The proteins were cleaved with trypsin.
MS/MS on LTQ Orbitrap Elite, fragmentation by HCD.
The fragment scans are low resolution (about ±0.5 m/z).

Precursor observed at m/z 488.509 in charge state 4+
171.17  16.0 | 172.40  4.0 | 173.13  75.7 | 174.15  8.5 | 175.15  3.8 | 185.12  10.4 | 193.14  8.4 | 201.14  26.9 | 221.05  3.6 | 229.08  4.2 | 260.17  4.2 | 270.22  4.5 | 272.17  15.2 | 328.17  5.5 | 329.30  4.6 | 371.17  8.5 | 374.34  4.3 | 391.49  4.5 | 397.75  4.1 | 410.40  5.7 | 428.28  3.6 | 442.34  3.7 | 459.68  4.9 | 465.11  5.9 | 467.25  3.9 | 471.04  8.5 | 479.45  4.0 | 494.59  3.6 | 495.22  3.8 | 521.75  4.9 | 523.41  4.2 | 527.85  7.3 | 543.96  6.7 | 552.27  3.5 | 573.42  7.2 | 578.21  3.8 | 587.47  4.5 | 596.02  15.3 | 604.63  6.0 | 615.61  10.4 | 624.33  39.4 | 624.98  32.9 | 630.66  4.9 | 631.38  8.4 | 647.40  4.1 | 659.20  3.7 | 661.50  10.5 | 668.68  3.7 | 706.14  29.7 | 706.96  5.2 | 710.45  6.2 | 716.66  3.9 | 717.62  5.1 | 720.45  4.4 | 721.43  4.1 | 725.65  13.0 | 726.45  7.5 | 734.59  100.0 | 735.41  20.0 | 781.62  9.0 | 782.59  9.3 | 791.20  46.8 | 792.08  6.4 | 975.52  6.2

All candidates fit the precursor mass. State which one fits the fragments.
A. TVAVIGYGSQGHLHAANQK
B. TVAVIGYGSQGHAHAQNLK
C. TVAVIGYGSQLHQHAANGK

TVAVIGYGSQGHAHAQNLK, option B. Matched b and y ions by option: 19 for A, 21 for B and 16 for C.

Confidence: 99%
Matched peaks:
| m/z | ion |
|---|---|
| 734.59 | y14(2+) |
| 173.13 | a2 |
| 791.20 | y15(2+) |
| 624.33 | y12(2+) |
| 706.14 | y13(2+) |
| 201.14 | b2 |
| 596.02 | y11(2+) |
| 272.17 | b3 |
| 725.65 | b15(2+) or y14-H2O(2+) |
| 615.61 | y12-H2O(2+) |
| 781.62 | y7 |
| 371.17 | b4 |
| 471.04 | y13(3+) |
| 573.42 | y5 |
| 710.45 | y6 |
| 975.52 | y9 |
| 374.34 | y3 |
| 523.41 | b6-H2O |
| 260.17 | y2 |
| 552.27 | y10(2+) |